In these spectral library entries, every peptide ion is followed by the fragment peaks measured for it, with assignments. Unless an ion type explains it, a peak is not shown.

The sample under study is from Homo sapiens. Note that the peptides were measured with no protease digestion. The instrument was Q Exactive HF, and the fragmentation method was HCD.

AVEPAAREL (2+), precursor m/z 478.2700
- 70.066: 673 "P immonium"
- 72.082: 632 "V immonium"
- 84.046: 143 "E-H2O immonium"
- 86.098: 584 "L/I immonium"
- 102.056: 240 "E immonium"
- 132.103: 86 "y1"
- 141.103: 60 "internal PA-CO"
- 143.119: 999 "a2"
- 169.099: 64 "internal PA"
- 171.114: 771 "b2"
- 300.157: 52 "b3"
- 328.693: 390 "y6^2"
- 417.251: 37 "y3"
- 488.286: 129 "y4"
- 559.325: 208 "y5"
- 656.378: 839 "y6"
- 767.409: 68 "y7-H2O"
- 785.421: 170 "y7"
Estimated confidence: 0.99